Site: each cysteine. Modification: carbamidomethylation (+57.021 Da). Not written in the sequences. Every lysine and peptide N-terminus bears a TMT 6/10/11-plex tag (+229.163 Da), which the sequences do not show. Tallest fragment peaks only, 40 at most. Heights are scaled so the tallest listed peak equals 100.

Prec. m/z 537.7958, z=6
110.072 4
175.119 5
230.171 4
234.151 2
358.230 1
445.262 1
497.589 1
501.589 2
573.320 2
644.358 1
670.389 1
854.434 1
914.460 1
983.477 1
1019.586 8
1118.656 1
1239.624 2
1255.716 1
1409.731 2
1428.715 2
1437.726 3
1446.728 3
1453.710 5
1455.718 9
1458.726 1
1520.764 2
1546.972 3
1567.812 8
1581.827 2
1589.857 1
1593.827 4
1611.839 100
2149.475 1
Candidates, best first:
1. QHSSGQENTVKNPTHVPKENFR	highly likely
Elemental formula: C131[13C]12H228N39[15N]3O42
Monoisotopic mass: 3220.7310 Da
Share of listed intensity explained: 14%
Cleavages seen: 7 of 21
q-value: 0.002
Protein's organism: Homo sapiens
Labelled peaks: 1019.59 y6, 175.12 y1, 230.17 cleaved tag, 110.07 imm H, 358.23 b1, 854.43 b6, 1255.72 y8, 1118.66 y7, 983.48 b7

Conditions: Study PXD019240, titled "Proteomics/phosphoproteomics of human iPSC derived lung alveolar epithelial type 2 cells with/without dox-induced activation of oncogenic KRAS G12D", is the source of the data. The specimen is from Homo sapiens. The sample: strain: iPSC line with NKX2-1 GFP and SFTPC tdTomato reporters; material: iPSC-derived alveolar epithelial type 2 cells; genotype: doxycycline-inducible KRAS G12D in AAVS1; extract: whole proteome; tmt mix: doxycycline vs vehicle. Proteolytic enzyme: trypsin. The instrument used was Q Exactive HF-X. The software merged each recognised isotope cluster into one peak at charge 1.